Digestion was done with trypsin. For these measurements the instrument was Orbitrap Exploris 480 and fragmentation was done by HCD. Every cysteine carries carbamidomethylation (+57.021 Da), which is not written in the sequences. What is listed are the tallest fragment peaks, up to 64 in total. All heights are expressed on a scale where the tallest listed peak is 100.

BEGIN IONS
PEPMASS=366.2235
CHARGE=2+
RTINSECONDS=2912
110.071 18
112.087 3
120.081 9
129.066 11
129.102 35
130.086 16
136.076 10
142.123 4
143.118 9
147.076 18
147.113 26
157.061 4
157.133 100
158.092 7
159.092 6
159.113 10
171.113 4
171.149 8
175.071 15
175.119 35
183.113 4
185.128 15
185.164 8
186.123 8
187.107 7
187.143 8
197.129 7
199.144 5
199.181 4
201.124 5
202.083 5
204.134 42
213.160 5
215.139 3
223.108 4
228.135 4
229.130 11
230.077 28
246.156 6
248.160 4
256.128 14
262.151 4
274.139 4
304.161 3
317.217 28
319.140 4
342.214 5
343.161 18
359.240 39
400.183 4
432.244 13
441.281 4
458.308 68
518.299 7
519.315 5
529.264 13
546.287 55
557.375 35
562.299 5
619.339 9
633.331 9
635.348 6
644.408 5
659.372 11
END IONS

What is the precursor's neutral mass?
Using (m/z − 1.00728) × 2, the mass is 730.432 Da.

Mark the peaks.
175.119: y1 +R, 246.156: y2 +A, 359.240: y3 +I, 458.308: y4 +V, 557.375: y5 +V, 644.408: y6 +S, 175.071: b2 +SS, 274.139: b3 +V, 158.092: y1-NH3, 229.130: y2-NH3, 342.214: y3-NH3, 441.281: y4-NH3, 157.061: b2-H2O, 256.128: b3-H2O, 147.076: a2, 112.087: immonium R-NH3

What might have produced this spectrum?
SSVVIAR
Assignment confidence: 0.99

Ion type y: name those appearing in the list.
y1, y2, y3, y4, y5 and y6.

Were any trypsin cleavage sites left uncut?
No site was missed.

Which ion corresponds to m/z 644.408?
The annotation at m/z 644.408 is y6, which stands for the last 6 residues (SVVIAR), charge 1+.